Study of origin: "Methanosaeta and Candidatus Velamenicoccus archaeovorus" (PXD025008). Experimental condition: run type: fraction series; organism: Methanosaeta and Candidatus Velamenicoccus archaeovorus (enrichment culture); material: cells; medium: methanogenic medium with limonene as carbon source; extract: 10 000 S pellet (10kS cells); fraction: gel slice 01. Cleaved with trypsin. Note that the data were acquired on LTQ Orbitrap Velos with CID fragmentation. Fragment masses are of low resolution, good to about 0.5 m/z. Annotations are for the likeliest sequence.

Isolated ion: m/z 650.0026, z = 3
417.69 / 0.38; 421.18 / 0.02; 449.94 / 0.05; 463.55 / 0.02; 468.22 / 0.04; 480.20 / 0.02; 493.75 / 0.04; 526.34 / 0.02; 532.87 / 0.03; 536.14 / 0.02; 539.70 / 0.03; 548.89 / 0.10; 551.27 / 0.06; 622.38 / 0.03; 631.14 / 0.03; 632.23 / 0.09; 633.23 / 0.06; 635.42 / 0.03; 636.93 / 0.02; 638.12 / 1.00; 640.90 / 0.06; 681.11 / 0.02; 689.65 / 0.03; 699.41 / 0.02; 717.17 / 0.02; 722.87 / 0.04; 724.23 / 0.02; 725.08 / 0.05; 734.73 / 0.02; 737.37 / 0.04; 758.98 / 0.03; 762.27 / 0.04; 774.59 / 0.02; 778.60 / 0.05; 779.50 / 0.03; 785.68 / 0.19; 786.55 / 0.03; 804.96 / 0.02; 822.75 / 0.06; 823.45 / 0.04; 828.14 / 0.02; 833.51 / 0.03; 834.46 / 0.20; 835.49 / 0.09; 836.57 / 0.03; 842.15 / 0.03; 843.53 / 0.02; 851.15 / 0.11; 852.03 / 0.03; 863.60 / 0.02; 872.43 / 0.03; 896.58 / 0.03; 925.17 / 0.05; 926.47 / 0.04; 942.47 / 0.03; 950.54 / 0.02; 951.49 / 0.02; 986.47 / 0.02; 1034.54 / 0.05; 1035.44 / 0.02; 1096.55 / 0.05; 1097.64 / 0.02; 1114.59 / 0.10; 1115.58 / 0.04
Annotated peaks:
y4: 480.20
y5 +A: 551.27
y6 +A: 622.38
y7 +N(+0.98): 737.37
y8 +P: 834.46
y8^2: 417.69
y14^2: 722.87
b9: 926.47
b11 +ST: 1114.59
b11-H2O^2: 548.89
y8+i: 835.49
b11+i: 1115.58
Suggested sequence: GFVSIAHTLSTPN(+0.98)AAFASR
Chance of being right: 98%
Modified residues: deamidation on N13; Chemical formula: C87H134N24O27; Monoisotopic mass: 1946.9850 Da; Backbone bonds with an ion: 7 of 18; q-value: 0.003; Neutral mass: 1946.986 Da; Order not fixed by the main ion series: G1-I5, A6-L9, S10-T11, F16-R19